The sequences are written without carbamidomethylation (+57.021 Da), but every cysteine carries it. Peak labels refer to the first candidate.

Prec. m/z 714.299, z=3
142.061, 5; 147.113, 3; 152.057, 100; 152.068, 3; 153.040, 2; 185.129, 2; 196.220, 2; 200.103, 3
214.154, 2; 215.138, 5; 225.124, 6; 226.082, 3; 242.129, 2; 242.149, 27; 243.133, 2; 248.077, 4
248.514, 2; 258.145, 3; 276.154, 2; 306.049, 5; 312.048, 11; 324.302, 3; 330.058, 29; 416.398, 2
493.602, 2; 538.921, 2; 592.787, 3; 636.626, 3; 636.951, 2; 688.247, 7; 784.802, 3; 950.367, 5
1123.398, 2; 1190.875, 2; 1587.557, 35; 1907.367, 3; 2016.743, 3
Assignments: 147.11 -> y1 | 214.15 -> a2 | 225.12 -> b2-NH3 | 242.15 -> b2 | 258.15 -> y2-H2O | 276.15 -> y2 | 688.25 -> y11^2 | 950.37 -> y16^2 | 1123.40 -> y9 | 1587.56 -> y13
Assignment: LQLAQPDHDN[Deamidated]EDDEDEEK (fair, 80%)

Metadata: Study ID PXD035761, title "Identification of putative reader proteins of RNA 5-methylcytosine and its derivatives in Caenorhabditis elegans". Organism of origin: Caenorhabditis elegans. The sample: material: whole worm lysate, RNA bait pulldown; time: gravid adult; medium: NGM plates with E. coli HB101. For digestion, trypsin was used. Acquired on Q Exactive. Note that fragments of known charge are reported as if singly charged.